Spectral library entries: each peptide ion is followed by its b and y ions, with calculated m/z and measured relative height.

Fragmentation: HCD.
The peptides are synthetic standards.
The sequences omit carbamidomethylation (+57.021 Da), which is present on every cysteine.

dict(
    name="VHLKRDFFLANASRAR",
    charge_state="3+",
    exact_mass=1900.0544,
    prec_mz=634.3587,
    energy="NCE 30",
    x=np.array([175.119, 237.135, 246.156, 280.667, 337.688, 350.219, 373.207, 375.224, 429.749, 448.759, 489.289, 503.283, 522.293, 560.326, 576.817, 578.835, 614.353, 671.375, 674.369, 706.893, 712.381, 745.406, 749.442, 776.429, 828.460, 832.971, 863.979, 896.510, 1043.578, 1227.700]),
    RelativeIntensity=np.array([556, 1000, 127, 79, 95, 286, 111, 48, 95, 79, 95, 63, 238, 95, 778, 413, 476, 79, 270, 95, 95, 222, 286, 127, 190, 444, 222, 175, 79, 32]),
    assignment=["y1", "b2", "y2", "y5++", "y6++", "b3", "y7++", "b6++", "y8++", "b7++", "y4", "y9++", "b8++", "y5", "y10++", "b9++", "b10++", "b11++", "y6", "b12++", "y12++", "y7", "b6", "y13++", "b14++", "y14++", "b15++", "b7", "b8", "b10"]
)

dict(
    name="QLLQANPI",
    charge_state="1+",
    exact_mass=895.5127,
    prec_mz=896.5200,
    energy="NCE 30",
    x=np.array([229.155, 242.150, 343.198, 355.234, 483.293, 554.330, 668.373]),
    RelativeIntensity=np.array([680, 1000, 330, 730, 230, 350, 260]),
    assignment=["y2", "b2", "y3", "b3", "b4", "b5", "b6"]
)

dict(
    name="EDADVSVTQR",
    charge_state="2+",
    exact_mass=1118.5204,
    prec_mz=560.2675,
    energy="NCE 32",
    x=np.array([175.119, 245.077, 303.178, 316.114, 404.225, 431.141, 503.294, 530.209, 590.326, 689.394, 804.421, 875.458, 990.485]),
    RelativeIntensity=np.array([90, 120, 50, 30, 210, 70, 200, 10, 1000, 310, 240, 180, 30]),
    assignment=["y1", "b2", "y2", "b3", "y3", "b4", "y4", "b5", "y5", "y6", "y7", "y8", "y9"]
)

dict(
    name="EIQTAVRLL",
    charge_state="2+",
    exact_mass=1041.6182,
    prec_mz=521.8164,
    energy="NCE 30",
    x=np.array([132.102, 243.134, 245.186, 286.200, 336.724, 371.193, 400.753, 401.287, 472.240, 500.355, 543.277, 571.393, 672.440, 798.447, 800.499, 911.531]),
    RelativeIntensity=np.array([70, 100, 50, 20, 10, 60, 50, 340, 10, 440, 10, 540, 1000, 40, 680, 20]),
    assignment=["y1", "b2", "y2", "y5++", "y6++", "b3", "y7++", "y3", "b4", "y4", "b5", "y5", "y6", "b7", "y7", "b8"]
)

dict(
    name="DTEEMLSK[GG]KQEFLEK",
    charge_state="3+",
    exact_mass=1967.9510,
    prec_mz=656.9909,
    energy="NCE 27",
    x=np.array([147.113, 217.082, 276.155, 346.124, 389.239, 461.256, 475.167, 536.308, 582.325, 606.208, 625.841, 665.350, 682.383, 719.292, 747.903, 793.409, 812.424, 876.945, 921.504, 927.469, 1163.642, 1250.674, 1363.758]),
    RelativeIntensity=np.array([70, 270, 70, 60, 40, 50, 120, 70, 70, 40, 390, 50, 380, 20, 590, 80, 790, 1000, 60, 20, 10, 40, 10]),
    assignment=["y1", "b2", "y2", "b3", "y3", "y7++", "b4", "y4", "y8++", "b5", "y9++", "y5", "y10++", "b6", "y11++", "y6", "y12++", "y13++", "y7", "y14++", "y8", "y9", "y10"]
)

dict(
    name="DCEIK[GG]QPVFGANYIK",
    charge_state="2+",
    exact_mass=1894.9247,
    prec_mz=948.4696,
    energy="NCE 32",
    x=np.array([147.113, 260.197, 276.065, 405.107, 423.260, 518.192, 537.303, 608.340, 665.362, 760.329, 812.430, 888.388, 911.499, 1008.551, 1084.509, 1136.610, 1378.748, 1491.832, 1620.874]),
    RelativeIntensity=np.array([60, 50, 220, 630, 40, 150, 80, 50, 170, 100, 270, 50, 40, 1000, 30, 150, 190, 20, 20]),
    assignment=["y1", "y2", "b2", "b3", "y3", "b4", "y4", "y5", "y6", "b5", "y7", "b6", "y8", "y9", "b8", "y10", "y11", "y12", "y13"]
)

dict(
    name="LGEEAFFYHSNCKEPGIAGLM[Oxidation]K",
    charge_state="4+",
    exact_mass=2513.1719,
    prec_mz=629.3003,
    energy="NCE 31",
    x=np.array([147.113, 171.113, 294.148, 300.155, 401.728, 407.232, 429.198, 464.254, 466.250, 500.235, 519.922, 530.297, 535.291, 574.276, 591.267, 623.299, 647.304, 648.375, 672.322, 696.001, 705.396, 710.850, 739.015, 779.379, 782.029, 794.372, 801.037, 802.449, 856.872, 860.911, 905.399, 931.492, 934.445, 1007.979, 1043.498, 1054.481, 1059.587, 1108.019, 1333.660, 1420.692]),
    RelativeIntensity=np.array([110, 630, 200, 220, 670, 40, 70, 240, 20, 30, 40, 20, 360, 60, 10, 100, 30, 80, 90, 150, 170, 150, 70, 230, 50, 10, 170, 1000, 20, 200, 20, 120, 240, 180, 120, 20, 20, 60, 20, 20]),
    assignment=["y1", "b2", "y2", "b3", "y8++", "y3", "b4", "y4", "y9++", "b5", "y14+++", "y10++", "y5", "y15+++", "b10++", "y16+++", "b6", "y6", "y17+++", "y18+++", "y7", "y13++", "y19+++", "y14++", "y20+++", "b7", "y21+++", "y8", "b14++", "y15++", "b15++", "y9", "y16++", "y17++", "y18++", "b19++", "y10", "y19++", "y12", "y13"]
)

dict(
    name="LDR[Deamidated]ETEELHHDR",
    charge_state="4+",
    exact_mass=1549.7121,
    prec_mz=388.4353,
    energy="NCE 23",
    x=np.array([175.119, 214.106, 229.118, 282.635, 290.146, 308.650, 339.178, 346.165, 386.203, 389.179, 403.699, 427.205, 459.541, 468.220, 515.246, 518.744, 564.264, 583.265, 616.294, 677.348, 806.390]),
    RelativeIntensity=np.array([240, 150, 220, 570, 200, 40, 450, 80, 110, 10, 920, 660, 170, 1000, 110, 630, 350, 370, 20, 100, 50]),
    assignment=["y1", "y3++", "b2", "y4++", "y2", "b5++", "y5++", "y8+++", "b3", "y9+++", "y6++", "y3", "b11+++", "y7++", "b4", "y8++", "y4", "y9++", "b5", "y5", "y6"]
)

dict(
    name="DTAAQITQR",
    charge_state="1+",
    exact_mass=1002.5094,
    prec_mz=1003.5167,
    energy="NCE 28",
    x=np.array([175.119, 359.156, 404.225, 487.215, 517.309, 600.299, 701.346, 787.442, 888.490]),
    RelativeIntensity=np.array([190, 70, 20, 180, 30, 150, 50, 30, 1000]),
    assignment=["y1", "b4", "y3", "b5", "y4", "b6", "b7", "y7", "y8"]
)

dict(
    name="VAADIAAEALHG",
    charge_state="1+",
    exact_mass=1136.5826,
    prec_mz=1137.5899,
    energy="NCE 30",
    x=np.array([171.113, 213.098, 326.182, 357.177, 397.219, 470.261, 526.262, 541.298, 597.299, 612.335, 668.336, 741.378, 781.420, 812.415, 925.499, 1062.558]),
    RelativeIntensity=np.array([80, 1000, 280, 390, 520, 330, 360, 490, 250, 240, 200, 640, 190, 890, 210, 420]),
    assignment=["b2", "y2", "y3", "b4", "y4", "b5", "y5", "b6", "y6", "b7", "y7", "b8", "y8", "b9", "b10", "b11"]
)

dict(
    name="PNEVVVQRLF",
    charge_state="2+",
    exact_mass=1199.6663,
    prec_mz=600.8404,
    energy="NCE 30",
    x=np.array([166.086, 212.103, 279.170, 341.146, 435.271, 440.214, 461.759, 518.301, 539.282, 563.330, 638.351, 662.398, 761.467, 860.535, 922.510, 989.578, 1103.621]),
    RelativeIntensity=np.array([90, 530, 20, 680, 90, 400, 180, 110, 150, 270, 40, 630, 1000, 450, 20, 450, 340]),
    assignment=["y1", "b2", "y2", "b3", "y3", "b4", "b8++", "b9++", "b5", "y4", "b6", "y5", "y6", "y7", "b8", "y8", "y9"]
)

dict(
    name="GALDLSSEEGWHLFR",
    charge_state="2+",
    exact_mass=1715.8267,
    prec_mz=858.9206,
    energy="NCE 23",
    x=np.array([175.119, 242.150, 322.187, 357.177, 435.271, 470.261, 557.293, 572.330, 624.294, 680.836, 738.349, 758.410, 773.368, 794.891, 815.431, 830.410, 902.410, 944.474, 959.432, 1073.516, 1145.511, 1160.548, 1247.580, 1282.570, 1360.664, 1395.654, 1475.691, 1542.722]),
    RelativeIntensity=np.array([280, 120, 460, 590, 310, 400, 200, 670, 130, 520, 390, 170, 130, 390, 570, 110, 200, 460, 100, 270, 90, 620, 1000, 180, 180, 190, 110, 100]),
    assignment=["y1", "b3", "y2", "b4", "y3", "b5", "b6", "y4", "y10++", "y11++", "y12++", "y5", "b8", "y13++", "y6", "y14++", "b9", "y7", "b10", "y8", "b11", "y9", "y10", "b12", "y11", "b13", "y12", "b14"]
)

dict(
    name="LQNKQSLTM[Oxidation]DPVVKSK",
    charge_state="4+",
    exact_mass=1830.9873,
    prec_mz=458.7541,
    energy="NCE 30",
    x=np.array([147.113, 231.158, 234.145, 242.150, 329.218, 340.851, 350.193, 356.193, 362.240, 386.732, 450.243, 457.259, 460.250, 461.308, 484.288, 510.773, 530.776, 530.956, 560.377, 562.635, 567.315, 573.642, 588.290, 610.831, 612.346, 657.429, 674.861, 699.378, 738.908, 772.456, 812.462, 919.492, 1020.539]),
    RelativeIntensity=np.array([90, 30, 340, 340, 1000, 40, 90, 70, 330, 110, 90, 70, 180, 820, 60, 570, 50, 120, 240, 130, 100, 40, 180, 120, 70, 750, 50, 120, 30, 260, 60, 60, 30]),
    assignment=["y1", "y4++", "y2", "b2", "y6++", "y9+++", "b6++", "b3", "y3", "y7++", "y12+++", "b8++", "y8++", "y4", "b4", "y9++", "b9++", "y14+++", "y5", "b15+++", "y10++", "y15+++", "b10++", "y11++", "b5", "y6", "y12++", "b6", "y13++", "y7", "b7", "y8", "y9"]
)